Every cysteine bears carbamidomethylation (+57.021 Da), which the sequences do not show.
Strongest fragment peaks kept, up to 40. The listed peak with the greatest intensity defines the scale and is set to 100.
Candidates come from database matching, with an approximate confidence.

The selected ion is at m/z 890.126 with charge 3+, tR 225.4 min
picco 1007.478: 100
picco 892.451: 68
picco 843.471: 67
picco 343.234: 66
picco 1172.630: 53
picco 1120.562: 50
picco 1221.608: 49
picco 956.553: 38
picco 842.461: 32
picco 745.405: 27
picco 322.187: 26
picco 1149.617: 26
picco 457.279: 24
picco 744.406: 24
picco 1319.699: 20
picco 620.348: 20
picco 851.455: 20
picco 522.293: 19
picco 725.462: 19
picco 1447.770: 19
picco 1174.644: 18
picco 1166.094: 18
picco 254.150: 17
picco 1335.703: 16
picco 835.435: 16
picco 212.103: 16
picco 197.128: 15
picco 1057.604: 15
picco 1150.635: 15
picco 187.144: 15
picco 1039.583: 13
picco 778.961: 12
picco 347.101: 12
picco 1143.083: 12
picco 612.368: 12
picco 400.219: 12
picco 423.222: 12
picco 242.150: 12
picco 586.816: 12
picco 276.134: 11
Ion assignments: 343.234 is y3, 457.279 is y4, 835.435 is y7, 892.451 is y8, 1007.478 is y9, 1120.562 is y10, 1221.608 is y11, 322.187 is b3, 744.406 is b7, 843.471 is b8, 956.553 is b9, 1057.604 is b10, 1172.630 is b11, 586.816 is b11(2+), 1319.699 is b12, 1039.583 is b10-H2O, 197.128 is internal PV, 212.103 is internal NP, 276.134 is internal FQ, 423.222 is internal PPEV, 522.293 is internal PPEVV
Candidate: LAHPPEVVLTDFQTLDGSQYNPVK, probability 99%
PTMs: none; Elemental formula: C121H186N30O38; Matched intensity: 68%; Cleavages seen: 14 of 23; Taxon: Homo sapiens; Order taken from the database: L1-H3, P4-V7, S18-Y20, P22-K24

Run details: In terms of species, the sample is from Homo sapiens. The sample: strain: LoVo. Note that fragmentation was by HCD.